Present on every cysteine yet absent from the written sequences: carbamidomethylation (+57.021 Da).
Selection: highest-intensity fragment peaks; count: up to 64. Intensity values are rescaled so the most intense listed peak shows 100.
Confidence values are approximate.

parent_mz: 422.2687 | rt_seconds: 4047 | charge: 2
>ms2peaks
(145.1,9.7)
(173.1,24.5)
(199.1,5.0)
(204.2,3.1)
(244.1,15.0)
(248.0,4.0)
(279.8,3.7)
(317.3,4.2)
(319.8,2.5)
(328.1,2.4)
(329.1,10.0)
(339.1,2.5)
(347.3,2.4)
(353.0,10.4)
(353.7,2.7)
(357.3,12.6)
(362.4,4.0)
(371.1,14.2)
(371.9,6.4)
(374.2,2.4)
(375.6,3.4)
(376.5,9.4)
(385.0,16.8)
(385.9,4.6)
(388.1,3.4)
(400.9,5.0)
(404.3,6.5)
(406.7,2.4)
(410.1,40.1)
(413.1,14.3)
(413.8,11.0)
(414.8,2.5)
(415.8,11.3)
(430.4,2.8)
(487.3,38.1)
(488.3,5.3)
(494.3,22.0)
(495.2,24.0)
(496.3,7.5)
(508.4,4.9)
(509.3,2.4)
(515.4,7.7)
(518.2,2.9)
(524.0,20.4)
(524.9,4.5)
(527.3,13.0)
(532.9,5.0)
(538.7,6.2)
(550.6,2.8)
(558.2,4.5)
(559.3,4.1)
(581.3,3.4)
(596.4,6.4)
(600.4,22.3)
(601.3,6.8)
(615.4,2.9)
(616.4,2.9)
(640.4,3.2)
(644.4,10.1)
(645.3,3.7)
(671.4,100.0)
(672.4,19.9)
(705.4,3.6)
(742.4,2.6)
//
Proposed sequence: TAALGILGK
Reliability: almost certain
Modified residues: none | Chemical formula: C38H70N10O11 | Theoretical neutral mass: 842.5226 Da | Intensity explained: 47% | Order taken from the database: G8-K9
Fragment matches:
145.1  a2
173.1  b2
204.2  y2
244.1  b3
317.3  y3
339.1  b4-H2O
357.3  b4
413.1  p-H2O++
430.4  y4
487.3  y5
488.3  y5 iso1
527.3  b6
600.4  y6
601.3  y6 iso1
640.4  b7
671.4  y7
672.4  y7 iso1
742.4  y8

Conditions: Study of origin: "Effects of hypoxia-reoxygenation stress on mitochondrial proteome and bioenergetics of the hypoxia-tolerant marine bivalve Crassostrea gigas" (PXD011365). Source species: Magallana gigas. Experimental condition: material: gill mitochondria; extract: phosphoprotein-enriched mitochondrial proteins. Proteolysis was carried out with trypsin. The fragmentation method was CID. Fragment masses are of low resolution, good to about 0.5 m/z.